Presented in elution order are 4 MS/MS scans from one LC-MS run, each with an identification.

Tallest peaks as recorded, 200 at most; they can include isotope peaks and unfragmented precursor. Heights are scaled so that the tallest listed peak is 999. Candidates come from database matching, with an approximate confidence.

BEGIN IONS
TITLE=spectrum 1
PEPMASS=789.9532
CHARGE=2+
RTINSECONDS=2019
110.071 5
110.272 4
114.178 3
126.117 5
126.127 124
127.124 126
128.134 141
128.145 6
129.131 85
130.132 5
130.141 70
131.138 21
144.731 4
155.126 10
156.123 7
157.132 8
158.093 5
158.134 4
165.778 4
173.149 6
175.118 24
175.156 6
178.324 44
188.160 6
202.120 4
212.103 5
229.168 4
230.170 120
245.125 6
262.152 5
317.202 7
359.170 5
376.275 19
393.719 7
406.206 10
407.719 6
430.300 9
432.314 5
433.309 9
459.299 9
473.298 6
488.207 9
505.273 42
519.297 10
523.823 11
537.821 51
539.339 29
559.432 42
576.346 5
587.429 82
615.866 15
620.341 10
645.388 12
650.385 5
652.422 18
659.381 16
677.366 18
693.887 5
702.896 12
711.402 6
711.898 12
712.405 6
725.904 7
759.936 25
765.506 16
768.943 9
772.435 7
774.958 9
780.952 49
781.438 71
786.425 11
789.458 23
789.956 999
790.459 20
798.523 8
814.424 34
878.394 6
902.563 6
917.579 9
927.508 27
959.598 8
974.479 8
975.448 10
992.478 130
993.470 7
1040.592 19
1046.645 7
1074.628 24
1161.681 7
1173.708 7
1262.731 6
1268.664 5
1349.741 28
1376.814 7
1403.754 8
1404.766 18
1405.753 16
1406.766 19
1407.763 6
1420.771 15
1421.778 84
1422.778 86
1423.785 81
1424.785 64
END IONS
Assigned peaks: 175.118 y1 +R; 262.152 y2 +S; 406.206 y4 +GS; 505.273 y5 +V; 992.478 y9; 587.429 b1 +(+229.16)-K(+229.16); 798.523 b3 +PN; 1074.628 b5 +FE; 537.821 b5++; 1173.708 b6 +V; 615.866 b7++ +G; 659.381 b8++ +S; 702.896 b9++ +S; 158.093 y1-NH3; 245.125 y2-NH3; 878.394 y8-NH3; 974.479 y9-H2O; 975.448 y9-NH3; 693.887 b9-H2O++; 559.432 a1; 1046.645 a5; 780.952 precursor-H2O++; 781.438 precursor-NH3++; 789.956 precursor++; 212.103 int. PN; 359.170 int. PNF; 230.170 tag ion; 126.117 reporter ion; 126.127 reporter ion; 127.124 reporter ion; 128.134 reporter ion; 129.131 reporter ion; 130.132 reporter ion; 130.141 reporter ion; 131.138 reporter ion; 790.459 precursor++ M+1
Putative peptide: (+229.16)-K(+229.16)PNFEVGSSR
P(correct): 99%
Next best: -
Chemical formula: C64[13C]8H117N17[15N]2O20
Measured neutral mass: 1577.892 Da

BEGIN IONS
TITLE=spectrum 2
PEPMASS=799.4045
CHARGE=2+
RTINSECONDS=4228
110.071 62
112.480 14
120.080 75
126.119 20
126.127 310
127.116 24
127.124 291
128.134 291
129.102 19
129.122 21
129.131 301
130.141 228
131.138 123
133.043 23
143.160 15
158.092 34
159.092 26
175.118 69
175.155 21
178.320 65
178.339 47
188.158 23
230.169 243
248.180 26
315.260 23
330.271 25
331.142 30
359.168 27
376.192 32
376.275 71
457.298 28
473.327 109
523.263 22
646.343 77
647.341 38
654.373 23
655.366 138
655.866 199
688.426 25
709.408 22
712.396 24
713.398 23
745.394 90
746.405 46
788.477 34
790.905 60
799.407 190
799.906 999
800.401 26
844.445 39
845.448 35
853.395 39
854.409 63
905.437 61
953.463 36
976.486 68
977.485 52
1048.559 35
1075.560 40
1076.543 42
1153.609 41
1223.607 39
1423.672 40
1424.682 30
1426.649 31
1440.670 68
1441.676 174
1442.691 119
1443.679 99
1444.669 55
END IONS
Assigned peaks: 175.118 y1 +R; 376.192 y4 +GGS; 523.263 y5 +F; 853.395 y8 +C(+57.02)AV; 655.366 y10++ +K(+229.16)V; 646.343 b3 +(+42.01)-MDK(+229.16); 905.437 b5 +VC(+57.02); 976.486 b6 +A; 1075.560 b7 +V; 1423.672 b11; 158.092 y1-NH3; 359.168 y4-NH3; 790.905 precursor-NH3++; 799.407 precursor++; 331.142 int. VC(+57.02)A; 120.080 F immonium; 133.043 C(cam) immonium; 230.169 tag ion; 126.119 reporter ion; 126.127 reporter ion; 127.124 reporter ion; 128.134 reporter ion; 129.131 reporter ion; 130.141 reporter ion; 131.138 reporter ion; 647.341 b3 M+1; 655.866 y10++ M+1; 977.485 b6 M+1; 1424.682 b11 M+1
Putative peptide: (+42.01)-MDK(+229.16)VC(+57.02)AVFGGSR
P(correct): 99%
Next best: -
Chemical formula: C65[13C]4H113N18[15N]O20S2
Measured neutral mass: 1596.794 Da

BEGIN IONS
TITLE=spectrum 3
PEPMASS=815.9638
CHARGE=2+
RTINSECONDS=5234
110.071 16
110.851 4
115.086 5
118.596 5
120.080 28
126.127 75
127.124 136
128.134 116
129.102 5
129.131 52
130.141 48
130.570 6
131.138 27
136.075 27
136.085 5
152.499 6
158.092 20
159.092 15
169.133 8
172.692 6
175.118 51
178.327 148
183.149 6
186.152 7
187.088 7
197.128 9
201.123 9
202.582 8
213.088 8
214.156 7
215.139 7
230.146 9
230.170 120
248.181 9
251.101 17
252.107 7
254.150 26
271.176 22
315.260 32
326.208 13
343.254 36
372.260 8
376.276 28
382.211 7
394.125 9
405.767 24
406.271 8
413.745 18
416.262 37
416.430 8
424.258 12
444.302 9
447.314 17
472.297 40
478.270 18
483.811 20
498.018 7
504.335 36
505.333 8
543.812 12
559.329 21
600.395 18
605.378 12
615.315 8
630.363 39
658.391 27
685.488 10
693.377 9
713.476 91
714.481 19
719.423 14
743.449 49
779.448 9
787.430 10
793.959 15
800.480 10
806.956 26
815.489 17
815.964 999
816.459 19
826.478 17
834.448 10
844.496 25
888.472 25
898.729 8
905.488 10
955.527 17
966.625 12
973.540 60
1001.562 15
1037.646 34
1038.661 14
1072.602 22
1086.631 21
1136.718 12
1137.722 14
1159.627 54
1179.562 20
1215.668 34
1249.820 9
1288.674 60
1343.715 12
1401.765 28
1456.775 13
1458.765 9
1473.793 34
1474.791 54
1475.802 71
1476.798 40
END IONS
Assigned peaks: 175.118 y1 +R; 416.262 y3 +QL; 658.391 y5 +LE; 787.430 y6 +E; 888.472 y7 +T; 1001.562 y8 +L; 1072.602 y9 +A; 1159.627 y10 +S; 1288.674 y11 +E; 343.254 b1 +(+229.16)-L; 472.297 b2 +E; 559.329 b3 +S; 630.363 b4 +A; 743.449 b5 +L; 844.496 b6 +T; 973.540 b7 +E; 1086.631 b8 +L; 1215.668 b9 +E; 1343.715 b10 +Q; 158.092 y1-NH3; 271.176 y2-NH3; 955.527 b7-H2O; 315.260 a1; 444.302 a2; 806.956 precursor-H2O++; 815.964 precursor++; 230.170 tag ion; 126.127 reporter ion; 127.124 reporter ion; 128.134 reporter ion; 129.131 reporter ion; 130.141 reporter ion; 131.138 reporter ion; 816.459 precursor++ M+1
Putative peptide: (+229.16)-LESALTELEQLR
P(correct): 99%
Next best: -
Chemical formula: C68[13C]4H124N17[15N]O24
Measured neutral mass: 1629.913 Da

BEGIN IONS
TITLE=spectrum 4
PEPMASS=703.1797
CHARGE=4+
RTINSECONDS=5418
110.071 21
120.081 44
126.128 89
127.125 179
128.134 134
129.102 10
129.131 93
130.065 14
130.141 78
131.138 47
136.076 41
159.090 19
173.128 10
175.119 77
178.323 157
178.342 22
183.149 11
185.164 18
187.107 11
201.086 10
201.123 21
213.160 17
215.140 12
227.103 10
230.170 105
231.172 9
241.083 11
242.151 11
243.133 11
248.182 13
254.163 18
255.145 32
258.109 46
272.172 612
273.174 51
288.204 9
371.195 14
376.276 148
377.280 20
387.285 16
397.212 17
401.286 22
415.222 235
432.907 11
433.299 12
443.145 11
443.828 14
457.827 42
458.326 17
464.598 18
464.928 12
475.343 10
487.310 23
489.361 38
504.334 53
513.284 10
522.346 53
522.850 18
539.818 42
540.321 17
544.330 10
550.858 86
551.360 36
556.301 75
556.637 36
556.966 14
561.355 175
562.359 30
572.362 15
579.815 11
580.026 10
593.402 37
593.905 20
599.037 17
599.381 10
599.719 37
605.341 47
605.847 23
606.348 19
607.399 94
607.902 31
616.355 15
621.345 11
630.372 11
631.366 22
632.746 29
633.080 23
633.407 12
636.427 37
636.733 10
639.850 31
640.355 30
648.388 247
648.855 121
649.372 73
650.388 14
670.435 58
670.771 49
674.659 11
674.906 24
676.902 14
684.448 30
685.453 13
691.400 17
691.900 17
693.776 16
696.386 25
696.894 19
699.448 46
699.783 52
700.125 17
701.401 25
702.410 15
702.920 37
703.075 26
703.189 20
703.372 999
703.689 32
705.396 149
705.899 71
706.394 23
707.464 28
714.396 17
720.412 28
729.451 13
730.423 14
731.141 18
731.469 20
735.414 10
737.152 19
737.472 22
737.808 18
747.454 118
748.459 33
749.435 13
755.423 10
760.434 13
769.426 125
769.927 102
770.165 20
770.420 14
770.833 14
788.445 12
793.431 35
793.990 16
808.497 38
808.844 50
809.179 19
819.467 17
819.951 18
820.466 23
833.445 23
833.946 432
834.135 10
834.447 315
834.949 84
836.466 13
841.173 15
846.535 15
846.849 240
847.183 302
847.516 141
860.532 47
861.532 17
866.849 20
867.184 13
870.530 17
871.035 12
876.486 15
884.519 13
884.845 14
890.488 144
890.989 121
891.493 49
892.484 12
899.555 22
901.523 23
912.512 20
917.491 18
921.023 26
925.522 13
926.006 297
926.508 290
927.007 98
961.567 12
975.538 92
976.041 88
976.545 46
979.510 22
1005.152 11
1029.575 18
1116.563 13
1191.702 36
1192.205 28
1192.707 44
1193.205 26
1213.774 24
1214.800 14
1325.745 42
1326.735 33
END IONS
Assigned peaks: 175.119 y1 +R; 272.172 y2 +P; 401.286 b3++ +(+229.16)-TK(+229.16)L; 457.827 b4++ +I; 522.346 b5++ +E; 550.858 b6++ +G; 607.399 b7++ +L; 599.719 b10+++ +PEK(+229.16); 632.746 b11+++ +V; 1005.152 b12++ +L; 670.435 b12+++; 699.448 b13+++ +S; 770.165 b15+++ +LV; 846.849 b17+++ +DD; 254.163 y2-H2O; 255.145 y2-NH3; 676.902 y10-H2O++; 415.222 int. SLVD; 230.170 tag ion; 126.128 reporter ion; 127.125 reporter ion; 128.134 reporter ion; 129.131 reporter ion; 130.141 reporter ion; 131.138 reporter ion; 231.172 tag ion M+1; 273.174 y2 M+1; 458.326 b4++ M+1; 522.850 b5++ M+1; 551.360 b6++ M+1; 607.902 b7++ M+1; 633.080 b11+++ M+1; 670.771 b12+++ M+1; 699.783 b13+++ M+1; 847.183 b17+++ M+1; 847.516 b17+++ M+2
Putative peptide: (+229.16)-TK(+229.16)LIEGLPEK(+229.16)VLSLVDDPR
P(correct): 99%
Next best: -
Chemical formula: C119[13C]12H224N27[15N]3O36
Measured neutral mass: 2808.690 Da
Probably co-isolated: (+229.16)-YVNK(+229.16)DMSIQELAVLVSGQK(+229.16)/4 at m/z 703.16, with 376.276 y1; 504.334 y2; 561.355 y3; 606.348 b3; 648.388 y4; 747.454 y5

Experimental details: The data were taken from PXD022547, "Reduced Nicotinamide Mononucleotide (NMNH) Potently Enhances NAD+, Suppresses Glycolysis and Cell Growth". Species: Homo sapiens. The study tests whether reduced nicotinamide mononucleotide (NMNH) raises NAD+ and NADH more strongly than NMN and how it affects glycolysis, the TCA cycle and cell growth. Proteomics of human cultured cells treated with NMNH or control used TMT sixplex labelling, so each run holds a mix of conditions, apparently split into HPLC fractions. Conditions of this sample: material: cultured cells. The protease used was trypsin. The instrument in this experiment was Orbitrap Fusion Lumos; ions were fragmented by HCD.